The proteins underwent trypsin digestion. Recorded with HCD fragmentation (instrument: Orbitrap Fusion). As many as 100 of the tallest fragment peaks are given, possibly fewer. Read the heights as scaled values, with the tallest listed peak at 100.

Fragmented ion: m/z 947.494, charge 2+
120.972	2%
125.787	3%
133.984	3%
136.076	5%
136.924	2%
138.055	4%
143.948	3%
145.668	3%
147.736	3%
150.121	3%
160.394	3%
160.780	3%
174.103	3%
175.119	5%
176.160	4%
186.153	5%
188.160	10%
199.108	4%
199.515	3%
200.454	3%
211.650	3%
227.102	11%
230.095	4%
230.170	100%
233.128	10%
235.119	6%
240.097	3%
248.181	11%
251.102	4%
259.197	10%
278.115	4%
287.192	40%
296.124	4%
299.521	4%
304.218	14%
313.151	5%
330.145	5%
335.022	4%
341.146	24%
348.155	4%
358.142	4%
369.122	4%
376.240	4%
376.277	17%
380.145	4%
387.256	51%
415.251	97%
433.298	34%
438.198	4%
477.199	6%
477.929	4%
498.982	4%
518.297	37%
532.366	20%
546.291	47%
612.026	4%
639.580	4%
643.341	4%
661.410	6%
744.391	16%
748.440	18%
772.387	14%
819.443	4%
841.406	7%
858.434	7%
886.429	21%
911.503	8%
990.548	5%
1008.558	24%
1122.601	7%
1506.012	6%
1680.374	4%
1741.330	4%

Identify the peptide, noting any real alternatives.
(tmt)-GQMPENPYSEVGK(tmt) (99%)

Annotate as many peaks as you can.
136.076 immonium Y, 199.108 internal PE-28, 227.102 internal PE, 230.170 cleaved tag, 251.102 internal YS, 259.197 a1, 287.192 b1, 330.145 internal PYS-18, 341.146 internal PEN, 348.155 internal PYS, 358.142 internal MPE, 376.277 y1, 380.145 internal YSE, 387.256 a2, 415.251 b2, 433.298 y2, 438.198 internal PENP, 477.199 internal PYSE, 518.297 a3, 532.366 y3, 546.291 b3, 643.341 b4, 661.410 y4, 744.391 a5, 748.440 y5, 772.387 b5, 858.434 a6, 886.429 b6, 911.503 y6, 990.548 y7-18, 1008.558 y7, 1122.601 y8

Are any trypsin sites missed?
No, none.

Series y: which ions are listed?
y1, y2, y3, y4, y5, y6, y7 and y8.

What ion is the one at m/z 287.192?
Peak at m/z 287.192, assigned b1: the first residue (G), charge 1+.